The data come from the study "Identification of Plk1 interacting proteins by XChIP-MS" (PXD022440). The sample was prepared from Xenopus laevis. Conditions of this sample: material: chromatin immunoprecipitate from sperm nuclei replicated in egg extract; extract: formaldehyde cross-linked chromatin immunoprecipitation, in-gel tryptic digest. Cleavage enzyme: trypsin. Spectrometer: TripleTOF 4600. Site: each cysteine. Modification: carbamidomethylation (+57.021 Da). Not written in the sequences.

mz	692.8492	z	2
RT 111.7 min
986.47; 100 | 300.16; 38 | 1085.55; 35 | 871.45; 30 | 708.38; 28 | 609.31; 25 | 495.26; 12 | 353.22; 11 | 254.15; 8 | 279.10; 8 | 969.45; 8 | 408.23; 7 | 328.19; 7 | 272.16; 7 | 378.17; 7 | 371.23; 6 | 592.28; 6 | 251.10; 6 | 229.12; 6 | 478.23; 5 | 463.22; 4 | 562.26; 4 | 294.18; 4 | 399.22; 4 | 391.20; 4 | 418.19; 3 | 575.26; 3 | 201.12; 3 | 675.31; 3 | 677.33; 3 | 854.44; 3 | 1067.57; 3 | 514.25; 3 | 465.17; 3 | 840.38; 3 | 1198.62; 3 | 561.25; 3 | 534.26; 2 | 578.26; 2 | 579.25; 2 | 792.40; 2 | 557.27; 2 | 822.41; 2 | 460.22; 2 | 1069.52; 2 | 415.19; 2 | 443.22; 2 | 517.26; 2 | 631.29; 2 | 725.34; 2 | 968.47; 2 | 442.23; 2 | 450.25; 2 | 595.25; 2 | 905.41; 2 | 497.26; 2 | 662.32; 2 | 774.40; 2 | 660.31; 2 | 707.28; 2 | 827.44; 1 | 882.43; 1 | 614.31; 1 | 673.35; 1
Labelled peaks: 294.18 (y2 +FK), 408.23 (y3 +N), 495.26 (y4 +S), 609.31 (y5 +N), 708.38 (y6 +V), 871.45 (y7 +Y), 986.47 (y8 +D), 1085.55 (y9 +V), 1198.62 (y10 +L), 300.16 (b3 +ADL), 399.22 (b4 +V), 514.25 (b5 +D), 677.33 (b6 +Y), 391.20 (y3-NH3), 478.23 (y4-NH3), 592.28 (y5-NH3), 968.47 (y8-H2O), 969.45 (y8-NH3), 534.26 (y9-H2O^2), 272.16 (a3), 371.23 (a4), 229.12 (DL internal), 251.10 (DY-CO internal), 279.10 (DY internal), 378.17 (VDY internal)
Sequence: ADLVDYVNSNFK
Confidence in the match: firm
Other contenders: none
Mods: none
Precursor mass error: +12.1 ppm
Explained intensity: 77%
Backbone bonds with an ion: 9 of 11
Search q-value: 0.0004
Observed mass: 1383.684 Da
Stretches of unproven order: A1-D2, F11-K12